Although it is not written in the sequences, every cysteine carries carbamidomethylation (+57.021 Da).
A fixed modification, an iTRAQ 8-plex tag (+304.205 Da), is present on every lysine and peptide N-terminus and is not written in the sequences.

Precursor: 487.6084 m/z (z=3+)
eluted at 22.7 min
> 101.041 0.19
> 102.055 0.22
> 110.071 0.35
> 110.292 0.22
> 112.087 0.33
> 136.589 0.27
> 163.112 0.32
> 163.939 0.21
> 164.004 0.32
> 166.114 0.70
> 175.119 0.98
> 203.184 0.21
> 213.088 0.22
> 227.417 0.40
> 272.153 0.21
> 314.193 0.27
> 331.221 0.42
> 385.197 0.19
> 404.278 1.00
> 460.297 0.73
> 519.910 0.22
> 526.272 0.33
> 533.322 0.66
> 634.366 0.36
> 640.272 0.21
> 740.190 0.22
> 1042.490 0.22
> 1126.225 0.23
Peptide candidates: {"VETVGQPDRR": "99%"}
Modified residues: only the fixed ones | Chemical formula: C54[13C]7H105N20[15N]O20 | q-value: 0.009 | Residues the ladder does not order: V4-Q6, P7-D8
Interpreted peaks: 102.055 immonium E, 112.087 immonium R-17, 166.114 y2(2+), 175.119 y1, 213.088 internal-PD, 272.153 y4(2+), 314.193 y2-17, 331.221 y2, 404.278 b1, 526.272 y4-17, 533.322 b2, 634.366 b3

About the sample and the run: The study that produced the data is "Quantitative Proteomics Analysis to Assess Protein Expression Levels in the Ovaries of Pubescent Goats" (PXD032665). The analysed material came from Capra hircus. Recorded for this sample: strain: Anhui white goat; material: ovary; itraq mix: prepubertal and pubertal ovaries. Digestion enzyme: trypsin. Source instrument: Q Exactive HF.